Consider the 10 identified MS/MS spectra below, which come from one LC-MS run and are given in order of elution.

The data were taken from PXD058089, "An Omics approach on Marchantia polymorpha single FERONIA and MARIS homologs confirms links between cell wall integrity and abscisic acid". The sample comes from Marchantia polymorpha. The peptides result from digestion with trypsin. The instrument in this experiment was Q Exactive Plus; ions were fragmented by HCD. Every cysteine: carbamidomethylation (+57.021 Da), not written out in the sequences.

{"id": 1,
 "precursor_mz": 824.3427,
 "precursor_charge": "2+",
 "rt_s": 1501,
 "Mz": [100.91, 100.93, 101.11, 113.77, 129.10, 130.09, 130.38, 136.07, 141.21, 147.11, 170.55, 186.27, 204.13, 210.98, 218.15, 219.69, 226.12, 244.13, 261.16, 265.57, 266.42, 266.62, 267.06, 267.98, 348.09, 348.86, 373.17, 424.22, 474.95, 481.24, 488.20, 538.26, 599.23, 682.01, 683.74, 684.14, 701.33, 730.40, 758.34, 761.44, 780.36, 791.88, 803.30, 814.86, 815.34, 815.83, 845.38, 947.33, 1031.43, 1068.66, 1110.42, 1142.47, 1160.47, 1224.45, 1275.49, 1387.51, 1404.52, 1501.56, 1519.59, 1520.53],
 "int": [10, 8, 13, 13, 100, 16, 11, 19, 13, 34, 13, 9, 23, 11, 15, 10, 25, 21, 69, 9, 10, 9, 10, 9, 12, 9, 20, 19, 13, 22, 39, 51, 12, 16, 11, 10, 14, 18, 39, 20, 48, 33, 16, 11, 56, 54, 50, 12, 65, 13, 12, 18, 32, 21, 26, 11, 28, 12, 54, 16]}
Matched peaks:
ion	m/z
y1 +K	147.11
y2 +G	204.13
y3 +G	261.16
y4 +Y	424.22
y5 +G	481.24
y6 +G	538.26
y7 +Y	701.33
y8 +G	758.34
y9 +S	845.38
y11 +GE	1031.43
y12 +E	1160.47
y13 +D	1275.49
y15 +DE	1519.59
b2 +KD	244.13
b3 +E	373.17
b4 +D	488.20
b7 +EGE	803.30
b10 +SGY	1110.42
b12 +GG	1224.45
b13 +Y	1387.51
b15 +GG	1501.56
y1-H2O	129.10
y1-NH3	130.09
y12-H2O	1142.47
b2-H2O	226.12
b5-H2O	599.23
a1	101.11
precursor-H2O²⁺	815.34
precursor-NH3²⁺	815.83
imm Y	136.07
ID: KDEDEGESGYGGYGGK (prob. 99%)
Modified residues: none; Error: +0.7 ppm; Stretches of unproven order: G6-E7

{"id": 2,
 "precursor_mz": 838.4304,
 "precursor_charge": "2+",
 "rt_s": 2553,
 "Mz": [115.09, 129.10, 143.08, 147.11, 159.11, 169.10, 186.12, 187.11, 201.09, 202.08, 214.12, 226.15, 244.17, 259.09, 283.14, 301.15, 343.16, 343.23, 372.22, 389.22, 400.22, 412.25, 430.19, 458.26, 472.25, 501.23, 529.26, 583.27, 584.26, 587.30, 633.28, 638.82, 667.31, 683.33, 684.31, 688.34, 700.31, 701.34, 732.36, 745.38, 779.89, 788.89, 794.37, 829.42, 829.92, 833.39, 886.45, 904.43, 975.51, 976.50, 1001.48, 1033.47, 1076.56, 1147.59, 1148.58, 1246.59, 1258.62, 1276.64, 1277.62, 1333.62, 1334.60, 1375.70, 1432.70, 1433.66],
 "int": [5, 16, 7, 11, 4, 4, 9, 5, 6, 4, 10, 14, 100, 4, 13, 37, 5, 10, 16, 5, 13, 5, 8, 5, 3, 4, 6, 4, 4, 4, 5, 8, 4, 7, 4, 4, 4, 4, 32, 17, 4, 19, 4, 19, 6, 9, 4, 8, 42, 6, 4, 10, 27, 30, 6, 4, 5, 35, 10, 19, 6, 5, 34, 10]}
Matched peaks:
ion	m/z
y1 +K	147.11
y2 +P	244.17
y3 +V	343.23
y4 +D	458.26
y5 +E	587.30
y8 +PYK	975.51
y9 +T	1076.56
y10 +A	1147.59
y11 +E	1276.64
y11²⁺	638.82
y12 +V	1375.70
y12²⁺	688.34
y13²⁺ +N	745.38
y14²⁺ +S	788.89
b2 +VS	187.11
b3 +N	301.15
b4 +V	400.22
b5 +E	529.26
b7 +AT	701.34
b12	1333.62
b12²⁺	667.31
b13 +V	1432.70
y1-H2O	129.10
y2-H2O	226.15
y11-H2O	1258.62
y14-H2O²⁺	779.89
b2-H2O	169.10
b3-H2O	283.14
b6-NH3	583.27
b7-H2O	683.33
b7-NH3	684.31
a2	159.11
a4	372.22
precursor-H2O²⁺	829.42
precursor-NH3²⁺	829.92
int. NV-CO	186.12
int. EA	201.09
int. SN	202.08
int. NV	214.12
int. NVE	343.16
int. PYK	389.22
int. SNVE	430.19
int. PYKED	633.28
int. PYKEDV	732.36
ID: VSNVEATPYKEDVPK (prob. 99%)
Modified residues: none; Error: -0.1 ppm; Stretches of unproven order: P8-K10

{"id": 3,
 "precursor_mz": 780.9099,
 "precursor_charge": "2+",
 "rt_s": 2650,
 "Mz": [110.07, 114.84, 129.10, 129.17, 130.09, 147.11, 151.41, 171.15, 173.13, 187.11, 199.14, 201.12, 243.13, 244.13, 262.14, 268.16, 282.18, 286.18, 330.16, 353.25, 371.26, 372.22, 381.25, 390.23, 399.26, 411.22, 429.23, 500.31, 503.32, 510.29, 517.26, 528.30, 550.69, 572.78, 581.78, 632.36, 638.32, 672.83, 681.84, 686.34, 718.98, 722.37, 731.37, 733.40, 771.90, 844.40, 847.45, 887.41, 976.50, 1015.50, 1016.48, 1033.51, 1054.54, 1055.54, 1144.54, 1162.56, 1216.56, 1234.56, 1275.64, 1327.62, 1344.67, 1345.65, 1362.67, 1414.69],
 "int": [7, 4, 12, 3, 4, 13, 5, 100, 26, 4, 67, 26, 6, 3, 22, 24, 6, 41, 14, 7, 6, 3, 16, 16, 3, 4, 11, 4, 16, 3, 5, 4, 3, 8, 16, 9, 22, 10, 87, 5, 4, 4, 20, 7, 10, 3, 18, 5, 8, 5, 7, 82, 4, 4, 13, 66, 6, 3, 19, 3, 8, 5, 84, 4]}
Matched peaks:
ion	m/z
y1 +K	147.11
y2 +D	262.14
y3 +K	390.23
y4 +L	503.32
y5 +E	632.36
y6 +T	733.40
y7 +N	847.45
y8 +E	976.50
y9 +G	1033.51
y9²⁺	517.26
y10 +E	1162.56
y10²⁺	581.78
y11 +L	1275.64
y11²⁺	638.32
y12 +S	1362.67
y12²⁺	681.84
y13²⁺ +V	731.37
b2 +VV	199.14
b3 +S	286.18
b4 +L	399.26
b5 +E	528.30
b13	1414.69
y1-H2O	129.10
y1-NH3	130.09
y2-H2O	244.13
y3-H2O	372.22
y9-H2O	1015.50
y10-H2O	1144.54
y10-H2O²⁺	572.78
y12-H2O	1344.67
y12-NH3	1345.65
y12-H2O²⁺	672.83
y13-H2O²⁺	722.37
b3-H2O	268.16
b4-H2O	381.25
b5-H2O	510.29
a2	171.15
a4	371.26
a5	500.31
precursor-H2O²⁺	771.90
int. SL-CO	173.13
int. VS	187.11
int. SL	201.12
int. LE	243.13
int. SLE	330.16
int. VSLE	429.23
ID: VVSLEGENTELKDK (prob. 99%)
Modified residues: none; Error: +0.6 ppm; Stretches of unproven order: none

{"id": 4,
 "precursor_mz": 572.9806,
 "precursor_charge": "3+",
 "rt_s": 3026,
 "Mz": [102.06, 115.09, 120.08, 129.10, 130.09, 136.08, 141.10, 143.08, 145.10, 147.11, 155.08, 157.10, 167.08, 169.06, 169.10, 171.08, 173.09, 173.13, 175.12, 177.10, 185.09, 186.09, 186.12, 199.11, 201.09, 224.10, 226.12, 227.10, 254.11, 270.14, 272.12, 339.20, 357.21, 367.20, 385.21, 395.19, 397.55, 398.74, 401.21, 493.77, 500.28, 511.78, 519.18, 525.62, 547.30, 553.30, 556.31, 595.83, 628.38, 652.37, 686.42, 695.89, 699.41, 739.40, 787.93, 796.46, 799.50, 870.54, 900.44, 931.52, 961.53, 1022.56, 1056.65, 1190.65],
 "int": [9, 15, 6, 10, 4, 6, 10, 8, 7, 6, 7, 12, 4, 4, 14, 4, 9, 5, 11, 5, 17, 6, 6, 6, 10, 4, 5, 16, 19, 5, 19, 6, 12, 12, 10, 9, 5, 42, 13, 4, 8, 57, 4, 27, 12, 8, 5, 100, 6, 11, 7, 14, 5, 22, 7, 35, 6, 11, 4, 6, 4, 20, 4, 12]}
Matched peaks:
ion	m/z
y1 +R	175.12
y3 +PE	401.21
y4 +V	500.28
y5 +K	628.38
y6 +A	699.41
y7 +P	796.46
y7²⁺	398.74
y9 +PE	1022.56
y9²⁺	511.78
y10²⁺ +A	547.30
y11 +P	1190.65
y11²⁺	595.83
y12²⁺ +L	652.37
y13²⁺ +S	695.89
y14²⁺ +S	739.40
y15²⁺ +P	787.93
y15³⁺	525.62
b2 +AA	143.08
a2	115.09
int. AP-CO	141.10
int. PS-CO	157.10
int. PS-H2O	167.08
int. AP	169.10
int. PS	185.09
int. PE-CO	199.11
int. PE	227.10
int. PSS-H2O	254.11
int. PSS	272.12
int. PSSL	385.21
int. PAPE	395.19
int. PSSLPA	553.30
imm E	102.06
ID: AAPSSLPAPEPAKVPER (prob. 99%)
Modified residues: none; Error: -0.4 ppm; Stretches of unproven order: P9-E10, P15-E16

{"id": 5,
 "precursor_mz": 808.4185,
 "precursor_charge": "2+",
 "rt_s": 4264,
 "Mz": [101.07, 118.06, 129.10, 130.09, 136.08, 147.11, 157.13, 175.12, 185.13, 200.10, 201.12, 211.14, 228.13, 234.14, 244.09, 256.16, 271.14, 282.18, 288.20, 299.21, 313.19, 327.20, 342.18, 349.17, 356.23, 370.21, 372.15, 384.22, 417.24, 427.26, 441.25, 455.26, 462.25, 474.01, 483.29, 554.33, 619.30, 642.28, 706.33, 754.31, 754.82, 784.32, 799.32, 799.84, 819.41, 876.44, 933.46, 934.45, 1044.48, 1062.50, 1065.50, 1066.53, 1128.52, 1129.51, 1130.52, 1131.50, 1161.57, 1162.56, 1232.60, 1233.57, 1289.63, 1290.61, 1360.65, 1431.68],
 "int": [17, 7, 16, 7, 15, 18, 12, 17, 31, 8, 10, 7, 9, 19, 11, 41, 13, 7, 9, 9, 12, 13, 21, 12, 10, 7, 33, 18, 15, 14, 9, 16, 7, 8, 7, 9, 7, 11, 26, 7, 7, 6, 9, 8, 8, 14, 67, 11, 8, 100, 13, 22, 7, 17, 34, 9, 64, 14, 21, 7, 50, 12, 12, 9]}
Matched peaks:
ion	m/z
y1 +R	175.12
y2 +L	288.20
y3 +E	417.24
y5 +SD	619.30
y6 +S	706.33
y7 +L	819.41
y8 +G	876.44
y9 +G	933.46
y10 +E	1062.50
y11 +V	1161.57
y12 +A	1232.60
y13 +G	1289.63
y14 +A	1360.65
y15 +A	1431.68
b2 +LA	185.13
b3 +A	256.16
b4 +A	327.20
b5 +G	384.22
b6 +A	455.26
b7 +V	554.33
y10-H2O	1044.48
a2	157.13
a4	299.21
a5	356.23
a6	427.26
int. AAG	200.10
int. LS	201.12
int. GAV	228.13
int. EGG	244.09
int. AAAG	271.14
ID: LAAAGAVEGGLSSDELR (prob. 99%)
Modified residues: none; Error: +0.7 ppm; Stretches of unproven order: L1-A2, S13-D14

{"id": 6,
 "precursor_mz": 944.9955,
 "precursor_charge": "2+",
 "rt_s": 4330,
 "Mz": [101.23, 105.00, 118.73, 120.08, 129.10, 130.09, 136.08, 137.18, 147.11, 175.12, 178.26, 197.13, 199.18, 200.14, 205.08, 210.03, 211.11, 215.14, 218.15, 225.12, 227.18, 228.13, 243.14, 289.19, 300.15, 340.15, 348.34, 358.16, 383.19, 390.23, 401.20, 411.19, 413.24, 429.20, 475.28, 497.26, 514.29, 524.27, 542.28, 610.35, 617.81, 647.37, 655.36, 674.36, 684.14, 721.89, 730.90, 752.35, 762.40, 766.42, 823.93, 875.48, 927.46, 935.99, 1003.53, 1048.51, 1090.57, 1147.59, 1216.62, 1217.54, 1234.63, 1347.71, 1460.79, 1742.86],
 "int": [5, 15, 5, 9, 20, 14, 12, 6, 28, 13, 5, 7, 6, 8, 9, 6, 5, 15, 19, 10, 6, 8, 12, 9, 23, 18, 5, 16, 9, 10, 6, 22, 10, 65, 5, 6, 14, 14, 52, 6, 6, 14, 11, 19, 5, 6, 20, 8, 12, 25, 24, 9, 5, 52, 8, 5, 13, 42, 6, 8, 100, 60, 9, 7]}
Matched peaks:
ion	m/z
y1 +K	147.11
y2 +A	218.15
y3 +A	289.19
y4 +T	390.23
y6 +KE	647.37
y7 +D	762.40
y8 +L	875.48
y9 +Q	1003.53
y10 +S	1090.57
y11 +G	1147.59
y12 +S	1234.63
y12²⁺	617.81
y13 +L	1347.71
y13²⁺	674.36
y14 +L	1460.79
y14²⁺	730.90
y15²⁺ +A	766.42
y16²⁺ +D	823.93
b2 +EI	243.14
b3 +D	358.16
b4 +A	429.20
b5 +L	542.28
b6 +L	655.36
b17	1742.86
y1-H2O	129.10
y1-NH3	130.09
y2-H2O	200.14
y12-H2O	1216.62
y14-H2O²⁺	721.89
b2-H2O	225.12
b3-H2O	340.15
b4-H2O	411.19
b5-H2O	524.27
a2	215.14
a4	401.20
a5	514.29
precursor-H2O²⁺	935.99
int. LL-CO	199.18
int. LL	227.18
int. IDA	300.15
int. IDAL	413.24
ID: EIDALLSGSQLDKETAAK (prob. 99%)
Modified residues: none; Error: -1.3 ppm; Stretches of unproven order: E1-I2, K13-E14

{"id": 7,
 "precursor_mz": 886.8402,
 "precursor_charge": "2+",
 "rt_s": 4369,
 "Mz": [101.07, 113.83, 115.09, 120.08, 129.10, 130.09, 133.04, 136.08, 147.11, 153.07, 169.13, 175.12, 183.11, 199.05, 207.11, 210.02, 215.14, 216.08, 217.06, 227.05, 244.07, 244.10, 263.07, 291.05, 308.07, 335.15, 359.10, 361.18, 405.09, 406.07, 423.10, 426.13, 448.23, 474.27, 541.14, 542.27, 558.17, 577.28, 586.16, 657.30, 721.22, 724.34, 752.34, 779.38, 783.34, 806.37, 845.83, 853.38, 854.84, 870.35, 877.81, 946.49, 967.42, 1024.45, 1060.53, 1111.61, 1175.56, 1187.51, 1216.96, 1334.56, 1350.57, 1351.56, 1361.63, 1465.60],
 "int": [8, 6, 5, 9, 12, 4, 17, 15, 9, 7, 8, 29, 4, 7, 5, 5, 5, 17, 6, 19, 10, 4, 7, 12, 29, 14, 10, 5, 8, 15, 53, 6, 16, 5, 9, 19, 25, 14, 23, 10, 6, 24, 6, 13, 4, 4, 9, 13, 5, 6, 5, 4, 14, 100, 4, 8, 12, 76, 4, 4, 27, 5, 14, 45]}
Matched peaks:
ion	m/z
y1 +R	175.12
y2 +C	335.15
y3 +L	448.23
y4 +E	577.28
y5 +F	724.34
y6 +E	853.38
y7 +N	967.42
y8 +G	1024.45
y9 +Y	1187.51
y10 +Y	1350.57
y11 +D	1465.60
b2 +CM(ox)	308.07
b3 +D	423.10
b4 +Y	586.16
b2-CH4SO	244.07
b3-CH4SO	359.10
b3-H2O	405.09
a1	133.04
a4	558.17
precursor-CH4SO²⁺	854.84
int. M(ox)D	263.07
int. M(ox)DY	426.13
imm F	120.08
imm Y	136.08
ID: CM(ox)DYYGNEFELCR (prob. 99%)
Modified residues: oxidation on M2; Error: +1.0 ppm; Stretches of unproven order: C1-M2

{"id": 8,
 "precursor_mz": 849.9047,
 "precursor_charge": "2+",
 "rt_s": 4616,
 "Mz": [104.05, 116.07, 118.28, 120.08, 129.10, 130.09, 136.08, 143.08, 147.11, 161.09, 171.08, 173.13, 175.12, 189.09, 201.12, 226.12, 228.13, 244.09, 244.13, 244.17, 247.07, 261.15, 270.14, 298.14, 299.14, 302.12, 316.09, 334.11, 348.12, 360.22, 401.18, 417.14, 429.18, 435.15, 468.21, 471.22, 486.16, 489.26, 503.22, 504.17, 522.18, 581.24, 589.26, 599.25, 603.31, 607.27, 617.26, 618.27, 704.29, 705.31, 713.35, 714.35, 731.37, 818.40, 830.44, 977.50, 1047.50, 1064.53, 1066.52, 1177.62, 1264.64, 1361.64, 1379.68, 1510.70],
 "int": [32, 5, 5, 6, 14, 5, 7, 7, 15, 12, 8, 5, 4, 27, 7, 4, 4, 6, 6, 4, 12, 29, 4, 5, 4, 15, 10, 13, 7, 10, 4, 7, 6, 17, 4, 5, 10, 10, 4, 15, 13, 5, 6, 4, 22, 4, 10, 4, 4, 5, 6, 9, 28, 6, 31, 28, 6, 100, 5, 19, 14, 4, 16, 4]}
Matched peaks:
ion	m/z
y1 +K	147.11
y2 +N	261.15
y3 +V	360.22
y4 +E	489.26
y5 +N	603.31
y6 +Q	731.37
y7 +V	830.44
y8 +F	977.50
y9 +S	1064.53
y10 +I	1177.62
y11 +S	1264.64
y12 +D	1379.68
b2 +ST	189.09
b4 +MD	435.15
b5 +S	522.18
y1-H2O	129.10
y1-NH3	130.09
y2-NH3	244.13
y6-H2O	713.35
y6-NH3	714.35
y9-NH3	1047.50
b2-H2O	171.08
b3-H2O	302.12
b4-H2O	417.14
b5-H2O	504.17
b6-H2O	617.26
b7-H2O	704.29
a2	161.09
int. SI-CO	173.13
int. SI	201.12
int. VQ	228.13
int. NE	244.09
int. MD	247.07
int. MDS-H2O	316.09
int. MDS	334.11
int. TMD	348.12
int. VQNE	471.22
imm M	104.05
imm F	120.08
ID: STMDSISFVQNEVNK (prob. 99%)
Modified residues: none; Error: +1.1 ppm; Stretches of unproven order: S1-T2

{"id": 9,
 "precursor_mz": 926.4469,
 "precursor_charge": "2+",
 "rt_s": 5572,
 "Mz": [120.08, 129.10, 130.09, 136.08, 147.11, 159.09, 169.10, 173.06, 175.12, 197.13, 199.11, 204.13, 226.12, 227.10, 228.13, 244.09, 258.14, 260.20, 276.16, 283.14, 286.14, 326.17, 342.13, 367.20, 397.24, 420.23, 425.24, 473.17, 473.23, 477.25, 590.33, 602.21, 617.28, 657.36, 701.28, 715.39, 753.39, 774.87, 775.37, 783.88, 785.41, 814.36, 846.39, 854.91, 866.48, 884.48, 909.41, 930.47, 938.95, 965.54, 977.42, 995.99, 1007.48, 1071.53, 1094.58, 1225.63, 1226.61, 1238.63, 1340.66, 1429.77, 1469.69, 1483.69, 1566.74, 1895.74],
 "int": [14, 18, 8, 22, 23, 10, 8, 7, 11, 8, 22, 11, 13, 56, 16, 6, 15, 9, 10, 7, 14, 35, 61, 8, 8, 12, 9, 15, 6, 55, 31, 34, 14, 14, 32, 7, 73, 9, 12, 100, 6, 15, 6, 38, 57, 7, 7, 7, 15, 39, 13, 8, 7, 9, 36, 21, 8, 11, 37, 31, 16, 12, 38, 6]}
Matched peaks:
ion	m/z
y1 +K	147.11
y2 +L	260.20
y3 +C	420.23
y4 +G	477.25
y5 +I	590.33
y6 +Y	753.39
y7 +I	866.48
y8 +V	965.54
y9 +E	1094.58
y10 +M	1225.63
y11 +D	1340.66
y12 +E	1469.69
y13 +P	1566.74
y13²⁺	783.88
b2 +DG	173.06
b3 +L	286.14
y1-H2O	129.10
y1-NH3	130.09
y13-H2O²⁺	774.87
a3	258.14
int. PE-CO	199.11
int. PE	227.10
int. PED	342.13
int. PEDM	473.17
int. PEDME	602.21
int. PEDMEV	701.28
imm Y	136.08
y13-H2O²⁺ iso1	775.37
ID: DGLPEDMEVIYIGCLK (prob. 99%)
Modified residues: only the fixed ones; Error: -0.1 ppm; Stretches of unproven order: D1-G2

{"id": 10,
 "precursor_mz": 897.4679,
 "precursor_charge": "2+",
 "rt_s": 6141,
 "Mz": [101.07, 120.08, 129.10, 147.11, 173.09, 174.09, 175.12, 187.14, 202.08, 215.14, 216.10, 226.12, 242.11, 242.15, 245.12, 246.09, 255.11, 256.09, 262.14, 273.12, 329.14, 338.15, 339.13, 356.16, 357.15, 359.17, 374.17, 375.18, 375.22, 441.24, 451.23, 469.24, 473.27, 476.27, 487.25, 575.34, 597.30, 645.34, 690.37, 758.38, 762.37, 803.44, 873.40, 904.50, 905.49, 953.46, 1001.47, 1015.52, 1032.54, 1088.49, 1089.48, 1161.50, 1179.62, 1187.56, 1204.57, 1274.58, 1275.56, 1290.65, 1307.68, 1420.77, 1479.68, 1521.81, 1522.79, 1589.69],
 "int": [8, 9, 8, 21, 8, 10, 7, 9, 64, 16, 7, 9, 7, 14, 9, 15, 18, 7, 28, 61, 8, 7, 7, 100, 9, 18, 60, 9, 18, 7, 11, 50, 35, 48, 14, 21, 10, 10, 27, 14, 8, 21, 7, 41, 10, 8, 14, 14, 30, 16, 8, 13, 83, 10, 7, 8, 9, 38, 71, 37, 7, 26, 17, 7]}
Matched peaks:
ion	m/z
y1 +K	147.11
y2 +D	262.14
y3 +L	375.22
y4 +T	476.27
y5 +V	575.34
y6 +D	690.37
y7 +L	803.44
y8 +T	904.50
y9 +Q	1032.54
y10 +F	1179.62
y11 +Q	1307.68
y12 +I	1420.77
y13 +T	1521.81
b2 +NS	202.08
b3 +A	273.12
b4 +T	374.17
b5 +I	487.25
b7 +QF	762.37
y1-H2O	129.10
y9-NH3	1015.52
y11-NH3	1290.65
y11-H2O²⁺	645.34
b3-H2O	255.11
b3-NH3	256.09
b4-H2O	356.16
b5-H2O	469.24
b6-H2O	597.30
a2	174.09
a3	245.12
int. AT	173.09
int. TI-CO	187.14
int. TI	215.14
int. IQ	242.15
imm Q	101.07
imm F	120.08
ID: NSATIQFQTLDVTLDK (prob. 99%)
Modified residues: none; Error: +0.3 ppm; Stretches of unproven order: N1-S2